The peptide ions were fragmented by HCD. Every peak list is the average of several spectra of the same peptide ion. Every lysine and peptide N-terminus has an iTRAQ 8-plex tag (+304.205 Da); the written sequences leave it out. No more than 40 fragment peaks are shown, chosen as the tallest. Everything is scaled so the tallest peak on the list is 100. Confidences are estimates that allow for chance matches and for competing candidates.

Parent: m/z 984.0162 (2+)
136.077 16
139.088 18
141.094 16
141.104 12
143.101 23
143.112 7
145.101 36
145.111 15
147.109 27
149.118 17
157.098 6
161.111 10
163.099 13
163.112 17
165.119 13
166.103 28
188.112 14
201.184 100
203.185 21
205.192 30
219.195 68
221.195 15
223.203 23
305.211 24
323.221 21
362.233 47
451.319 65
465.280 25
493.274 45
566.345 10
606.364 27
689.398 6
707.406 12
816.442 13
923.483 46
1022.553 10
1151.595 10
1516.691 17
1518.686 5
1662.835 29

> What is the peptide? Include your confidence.
GMLTTDVESYDK
Reliability: 99%

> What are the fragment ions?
{"y1 +K": 451.32, "y2 +D": 566.35, "y4 +SY": 816.44, "b1 +G": 362.23, "b2 +M": 493.27, "b3 +L": 606.36, "b4 +T": 707.41, "b6 +TD": 923.48, "b7 +V": 1022.55, "b8 +E": 1151.60, "b4-H2O": 689.40, "a2": 465.28, "Imm-Y": 136.08, "cleaved tag": 305.21}

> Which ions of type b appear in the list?
b1, b2, b3, b4, b6, b7 and b8.

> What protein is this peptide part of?
Low-affinity inorganic phosphate transporter PitA (pitA, P0AFJ7), residues 320 to 331.

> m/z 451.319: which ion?
For m/z 451.319, the assignment is y1: the last residue (K), charge 1+.